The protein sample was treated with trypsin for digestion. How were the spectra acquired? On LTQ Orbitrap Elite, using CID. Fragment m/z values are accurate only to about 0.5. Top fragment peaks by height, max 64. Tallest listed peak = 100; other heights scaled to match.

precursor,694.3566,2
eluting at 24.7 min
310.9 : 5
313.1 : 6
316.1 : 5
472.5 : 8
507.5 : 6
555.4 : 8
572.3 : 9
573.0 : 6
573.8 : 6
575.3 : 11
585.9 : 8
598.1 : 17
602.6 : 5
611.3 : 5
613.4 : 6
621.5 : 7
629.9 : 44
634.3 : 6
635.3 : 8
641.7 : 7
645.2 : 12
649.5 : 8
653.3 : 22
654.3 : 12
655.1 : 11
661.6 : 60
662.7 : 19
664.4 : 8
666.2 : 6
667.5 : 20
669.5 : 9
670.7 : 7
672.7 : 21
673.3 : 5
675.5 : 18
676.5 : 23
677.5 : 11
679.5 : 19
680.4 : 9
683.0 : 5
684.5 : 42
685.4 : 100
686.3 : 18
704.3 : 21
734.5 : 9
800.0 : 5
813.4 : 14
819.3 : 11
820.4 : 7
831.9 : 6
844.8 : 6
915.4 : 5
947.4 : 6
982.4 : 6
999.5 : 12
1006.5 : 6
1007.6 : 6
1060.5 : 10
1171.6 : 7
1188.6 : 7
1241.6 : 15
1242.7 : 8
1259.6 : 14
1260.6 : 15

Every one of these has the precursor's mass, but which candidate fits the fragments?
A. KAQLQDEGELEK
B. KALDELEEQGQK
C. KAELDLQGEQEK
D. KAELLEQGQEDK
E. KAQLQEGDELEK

A (KAQLQDEGELEK). Count the b and y ions that match: 13 for A, 8 for B, 7 for C, 8 for D and 9 for E.

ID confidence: firm
Peak labels:
y(5): 575.3
b(6): 684.5
prec-H2O++: 685.4
y(6): 704.3
b(7): 813.4
y(7): 819.3
y(7) 13C: 820.4
y(8): 947.4
b(9)-NH3: 982.4
b(9): 999.5
y(9): 1060.5
y(10)-NH3: 1171.6
y(10): 1188.6
b(11): 1241.6
b(11) 13C: 1242.7
y(11): 1259.6